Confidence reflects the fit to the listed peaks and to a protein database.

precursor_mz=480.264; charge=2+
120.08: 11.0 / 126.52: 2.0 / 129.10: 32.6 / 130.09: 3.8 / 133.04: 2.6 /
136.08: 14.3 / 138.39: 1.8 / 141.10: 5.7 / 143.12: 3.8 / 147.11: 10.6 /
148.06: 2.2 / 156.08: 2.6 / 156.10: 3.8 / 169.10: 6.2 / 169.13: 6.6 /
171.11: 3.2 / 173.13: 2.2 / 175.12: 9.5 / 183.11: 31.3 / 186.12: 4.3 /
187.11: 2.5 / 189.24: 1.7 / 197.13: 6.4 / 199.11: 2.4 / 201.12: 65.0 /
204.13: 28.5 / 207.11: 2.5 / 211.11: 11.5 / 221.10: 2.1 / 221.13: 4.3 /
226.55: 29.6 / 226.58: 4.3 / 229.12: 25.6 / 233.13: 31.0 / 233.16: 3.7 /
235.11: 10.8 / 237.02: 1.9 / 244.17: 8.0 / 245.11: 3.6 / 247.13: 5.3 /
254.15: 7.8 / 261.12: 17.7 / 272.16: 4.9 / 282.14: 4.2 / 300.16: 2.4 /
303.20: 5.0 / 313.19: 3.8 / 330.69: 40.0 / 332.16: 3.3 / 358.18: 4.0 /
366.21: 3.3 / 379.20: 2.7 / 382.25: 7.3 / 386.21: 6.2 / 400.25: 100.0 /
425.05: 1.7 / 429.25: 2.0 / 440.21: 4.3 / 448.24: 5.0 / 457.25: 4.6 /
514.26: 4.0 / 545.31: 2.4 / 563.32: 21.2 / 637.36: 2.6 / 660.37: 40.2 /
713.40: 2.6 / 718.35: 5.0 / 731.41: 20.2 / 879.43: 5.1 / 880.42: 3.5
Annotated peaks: y1 = 147.11, y2 = 204.13, y3 = 303.20, y4 = 400.25, y5 = 563.32, y6 = 660.37, y6++ = 330.69, y7 = 731.41, y7++ = 366.21, b2 = 229.12, b3 = 300.16, y1-H2O = 129.10, y1-NH3 = 130.09, y2-H2O = 186.12, y2-NH3 = 187.11, y4-H2O = 382.25, b2-H2O = 211.11, b3-H2O = 282.14, b4-H2O = 379.20, a2 = 201.12, a3 = 272.16, int AP-CO = 141.10, int VA-CO = 143.12, int AP = 169.10, int PV-CO = 169.13, int VA = 171.11, int PV = 197.13, int PY-CO = 233.13, int PVG = 254.15, int PY = 261.12, int APY = 332.16, int PYP = 358.18, int PYPVG = 514.26, imm Y = 136.08
Candidate: EVAPYPVGK
Assignment confidence: 99%
Alternative assignments: none close
Mods: none
Chemical formula: C45H70N10O13
Theoretical neutral mass: 958.5124 Da
Share of listed intensity explained: 74%
Bond coverage: 7 of 8
Protein match: Carbohydrate ABC transporter substrate-binding protein, CUT1 family (Ferpe_1016, H9UC82)
Location: 270-278
Taxon: Fervidobacterium pennivorans
Precursor neutral mass: 958.513 Da
Specificity: one end was not made by the enzyme
Order not fixed by the main ion series: E1-V2

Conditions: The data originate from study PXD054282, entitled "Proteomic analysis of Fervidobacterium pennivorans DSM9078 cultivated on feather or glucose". The origin of the sample is Fervidobacterium pennivorans DSM 9078. The sample: strain: DSM 9078; genome: CP003260. The proteins underwent trypsin digestion. These spectra were measured on Orbitrap Exploris 480.